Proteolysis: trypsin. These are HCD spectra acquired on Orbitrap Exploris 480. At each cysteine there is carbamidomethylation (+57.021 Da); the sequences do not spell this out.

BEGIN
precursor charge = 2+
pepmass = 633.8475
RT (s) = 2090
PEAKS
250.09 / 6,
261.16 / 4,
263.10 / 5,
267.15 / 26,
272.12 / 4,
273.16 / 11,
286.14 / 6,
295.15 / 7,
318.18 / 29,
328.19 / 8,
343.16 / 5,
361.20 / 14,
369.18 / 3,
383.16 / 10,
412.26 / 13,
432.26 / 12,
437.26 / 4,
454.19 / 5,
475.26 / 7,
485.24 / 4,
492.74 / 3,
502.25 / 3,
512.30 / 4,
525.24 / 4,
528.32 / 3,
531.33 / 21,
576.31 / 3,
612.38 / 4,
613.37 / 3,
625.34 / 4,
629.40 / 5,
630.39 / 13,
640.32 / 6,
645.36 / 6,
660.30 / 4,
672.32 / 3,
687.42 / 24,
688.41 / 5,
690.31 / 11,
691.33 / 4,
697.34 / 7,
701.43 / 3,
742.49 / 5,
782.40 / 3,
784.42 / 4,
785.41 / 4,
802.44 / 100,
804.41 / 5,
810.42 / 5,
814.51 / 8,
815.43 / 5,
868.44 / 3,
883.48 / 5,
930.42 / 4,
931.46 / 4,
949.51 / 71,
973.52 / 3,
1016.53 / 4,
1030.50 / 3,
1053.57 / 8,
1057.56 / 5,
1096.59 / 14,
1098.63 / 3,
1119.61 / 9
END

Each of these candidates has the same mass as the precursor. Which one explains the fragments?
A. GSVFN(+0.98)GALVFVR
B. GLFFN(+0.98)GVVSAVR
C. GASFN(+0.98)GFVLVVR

B, which is GLFFN(+0.98)GVVSAVR. Totals of matched b and y ions: 0 for A, 9 for B and 0 for C.

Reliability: 99%
Interpreted peaks: 802.44 y8; 949.51 y9; 318.18 b3; 267.15 internal FF-CO; 687.42 y7; 531.33 y5; 1096.59 y10; 630.39 y6; 432.26 y4; 295.15 internal FF; 475.26 y9(2+); 263.10 internal FN(+0.98); 261.16 internal LF; 272.12 internal N(+0.98)GV; 613.37 y6-NH3